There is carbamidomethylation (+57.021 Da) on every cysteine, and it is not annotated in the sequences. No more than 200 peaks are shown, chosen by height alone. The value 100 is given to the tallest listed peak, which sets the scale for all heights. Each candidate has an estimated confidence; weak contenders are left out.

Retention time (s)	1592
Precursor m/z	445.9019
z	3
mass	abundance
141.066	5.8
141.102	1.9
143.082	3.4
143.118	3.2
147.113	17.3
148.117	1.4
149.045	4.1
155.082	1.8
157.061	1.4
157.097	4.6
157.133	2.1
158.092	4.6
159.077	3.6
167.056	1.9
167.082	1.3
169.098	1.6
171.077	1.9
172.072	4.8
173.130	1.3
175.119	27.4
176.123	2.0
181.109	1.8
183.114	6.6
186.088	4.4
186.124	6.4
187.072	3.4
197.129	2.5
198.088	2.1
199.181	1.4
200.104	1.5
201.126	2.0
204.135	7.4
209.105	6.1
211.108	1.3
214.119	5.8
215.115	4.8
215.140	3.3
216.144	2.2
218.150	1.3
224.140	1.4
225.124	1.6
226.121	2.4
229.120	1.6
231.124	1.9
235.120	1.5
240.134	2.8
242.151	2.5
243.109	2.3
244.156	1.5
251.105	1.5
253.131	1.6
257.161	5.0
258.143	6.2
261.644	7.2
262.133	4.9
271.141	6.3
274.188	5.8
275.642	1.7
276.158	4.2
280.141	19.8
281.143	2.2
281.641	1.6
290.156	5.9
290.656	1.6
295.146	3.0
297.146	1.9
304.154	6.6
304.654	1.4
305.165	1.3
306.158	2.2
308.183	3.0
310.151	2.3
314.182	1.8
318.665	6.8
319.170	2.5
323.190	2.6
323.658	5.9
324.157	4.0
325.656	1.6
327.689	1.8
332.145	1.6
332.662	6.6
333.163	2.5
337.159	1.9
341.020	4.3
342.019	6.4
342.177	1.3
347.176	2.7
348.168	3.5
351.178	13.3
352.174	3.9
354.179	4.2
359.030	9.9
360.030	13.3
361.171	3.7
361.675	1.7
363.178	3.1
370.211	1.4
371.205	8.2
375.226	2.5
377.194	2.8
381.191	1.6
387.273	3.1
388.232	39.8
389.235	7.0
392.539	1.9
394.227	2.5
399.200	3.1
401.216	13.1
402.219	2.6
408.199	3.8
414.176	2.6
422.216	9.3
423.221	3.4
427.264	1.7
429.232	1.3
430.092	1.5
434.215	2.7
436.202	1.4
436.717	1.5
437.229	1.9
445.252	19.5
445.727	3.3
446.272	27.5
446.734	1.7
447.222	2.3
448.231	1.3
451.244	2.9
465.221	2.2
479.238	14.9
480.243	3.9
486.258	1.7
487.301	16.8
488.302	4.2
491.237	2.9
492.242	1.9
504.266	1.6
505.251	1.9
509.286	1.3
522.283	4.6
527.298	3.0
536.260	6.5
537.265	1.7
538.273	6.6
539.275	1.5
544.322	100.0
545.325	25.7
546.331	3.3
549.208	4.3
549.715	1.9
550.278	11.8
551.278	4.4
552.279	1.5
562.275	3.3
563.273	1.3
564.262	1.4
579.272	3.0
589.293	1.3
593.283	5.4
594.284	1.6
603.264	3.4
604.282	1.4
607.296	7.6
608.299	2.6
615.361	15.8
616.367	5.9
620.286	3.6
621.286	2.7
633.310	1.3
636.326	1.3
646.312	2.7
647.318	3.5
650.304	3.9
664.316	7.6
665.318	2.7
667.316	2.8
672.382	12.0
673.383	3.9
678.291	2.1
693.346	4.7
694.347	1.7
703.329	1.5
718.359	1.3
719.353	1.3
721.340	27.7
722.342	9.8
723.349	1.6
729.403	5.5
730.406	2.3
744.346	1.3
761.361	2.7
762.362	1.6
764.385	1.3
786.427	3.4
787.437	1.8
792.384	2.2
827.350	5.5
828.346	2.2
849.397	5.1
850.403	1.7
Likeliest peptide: AAHAAGAGGGAGVNVR (99%)
Precursor error: +2.6 ppm
Share of listed intensity explained: 58%
Bonds covered: 14 of 15
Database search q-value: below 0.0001
Protein match: T-complex protein 1 subunit delta (692795, Q2F6C4)
Protein positions: 478-493
Measured neutral mass: 1334.684 Da
Residues whose order the peaks leave open: none
Interpreted peaks:
b2	143.082
GV internal	157.097
y1-17	158.092
GGG internal	172.072
y1	175.119
y1+i	176.123
AH-28 internal	181.109
GAG internal	186.088
VN-28 internal	186.124
AAG internal	200.104
AH internal	209.105
VN internal	214.119
GAGG internal	243.109
y4^2	244.156
y2-17	257.161
b3-18	262.133
GVN internal	271.141
y2	274.188
b7^2	275.642
b3	280.141
b3+i	281.143
b8-18^2	295.146
b8^2	304.154
b8^2+i	304.654
y6^2	308.183
b9-18^2	323.658
b9-18^2+i	324.157
b9^2	332.662
b9^2+i	333.163
AGVN internal	342.177
b4	351.178
b10^2	361.171
b10^2+i	361.675
GVNV internal	370.211
y3-17	371.205
y3	388.232
y3+i	389.235
b5	422.216
b5+i	423.221
y10^2	429.232
a6	451.244
b6	479.238
b6+i	480.243
y4	487.301
y4+i	488.302
a7	522.283
y5-17	527.298
y5	544.322
y5+i	545.325
y5+2i	546.331
b7	550.278
b7+i	551.278
b7+2i	552.279
b8	607.296
b8+i	608.299
y6	615.361
y6+i	616.367
a9	636.326
b9-18	646.312
b9	664.316
b9+i	665.318
y7	672.382
y7+i	673.383
a10	693.346
a10+i	694.347
b10-18	703.329
b10	721.340
b10+i	722.342
b10+2i	723.349
y8	729.403
y8+i	730.406
a11	764.385
y9	786.427
y9+i	787.437
b11	792.384
b12	849.397
b12+i	850.403

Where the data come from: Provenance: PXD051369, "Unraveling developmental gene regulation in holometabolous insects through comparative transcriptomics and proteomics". The sample is from Bombyx mori. Recorded for this sample: material: whole animal; time: pupa, day 3 post-pupation; stage: pupa. The protein sample was treated with trypsin for digestion. Fragmentation by HCD; spectra measured on Orbitrap Exploris 480.